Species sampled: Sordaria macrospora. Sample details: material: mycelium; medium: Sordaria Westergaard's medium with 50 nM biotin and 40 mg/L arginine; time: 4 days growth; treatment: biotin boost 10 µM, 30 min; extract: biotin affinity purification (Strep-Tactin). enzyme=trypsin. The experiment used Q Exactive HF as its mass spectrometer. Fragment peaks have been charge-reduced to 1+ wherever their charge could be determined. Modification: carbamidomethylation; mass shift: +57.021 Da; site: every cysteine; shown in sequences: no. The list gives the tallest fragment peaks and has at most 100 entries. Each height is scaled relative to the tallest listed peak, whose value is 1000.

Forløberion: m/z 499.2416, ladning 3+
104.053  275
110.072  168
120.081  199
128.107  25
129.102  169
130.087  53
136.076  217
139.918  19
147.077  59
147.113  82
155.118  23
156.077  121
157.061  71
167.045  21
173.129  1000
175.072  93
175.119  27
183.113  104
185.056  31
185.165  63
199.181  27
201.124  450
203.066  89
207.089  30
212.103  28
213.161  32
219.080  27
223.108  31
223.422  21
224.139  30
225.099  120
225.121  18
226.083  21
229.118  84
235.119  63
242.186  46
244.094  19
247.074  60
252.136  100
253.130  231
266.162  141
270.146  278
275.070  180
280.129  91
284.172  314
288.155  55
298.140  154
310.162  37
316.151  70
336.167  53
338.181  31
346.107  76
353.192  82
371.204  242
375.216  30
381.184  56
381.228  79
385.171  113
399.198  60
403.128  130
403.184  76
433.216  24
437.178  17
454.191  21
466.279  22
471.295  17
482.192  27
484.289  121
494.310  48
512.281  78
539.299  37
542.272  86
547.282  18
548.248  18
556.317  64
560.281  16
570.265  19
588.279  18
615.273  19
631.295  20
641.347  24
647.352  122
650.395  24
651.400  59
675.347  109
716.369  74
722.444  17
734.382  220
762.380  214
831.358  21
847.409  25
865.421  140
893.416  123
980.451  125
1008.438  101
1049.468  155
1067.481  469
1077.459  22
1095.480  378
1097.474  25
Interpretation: ISSIS[Formyl]DMSYLSHK
Confidence in the match: 70%
Runners-up: ISS[Formyl]ISDMSYLSHK (prob. 10%); [Formyl]-ISSISDMSYLSHK (prob. 10%)
Same sequence; the site is what is uncertain.
Protein: Biotin carboxylase (SMACR_09567, A0A8S8ZG96)
Residues: 1162-1174
Ion assignments under the best match: 104.05: imm M; 110.07: imm H; 129.10: y1-H2O; 130.09: y1-NH3; 136.08: imm Y; 147.08: internal-SS-CO; 147.11: y1; 157.06: internal-SS-H2O; 173.13: a2; 175.07: internal-SS; 183.11: b2-H2O; 201.12: b2; 207.09: internal-SH-H2O; 219.08: internal-MS; 225.10: internal-SH; 229.12: internal-IS[Formyl]; 247.07: internal-DM; 266.16: y2-H2O; 270.15: b3-H2O; 284.17: y2; 288.16: b3; 298.14: internal-SIS[Formyl]-H2O; 316.15: internal-SIS[Formyl]; 338.18: internal-LSH; 353.19: y3-H2O; 371.20: y3; 403.18: internal-SSIS[Formyl]; 433.22: y7++; 466.28: y4-H2O; 484.29: y4; 548.25: y9++; 631.30: b6; 647.35: y5; 716.37: y6-H2O; 734.38: y6; 831.36: b8-H2O; 847.41: y7-H2O; 865.42: y7; 980.45: y8; 1077.46: y9-H2O; 1095.48: y9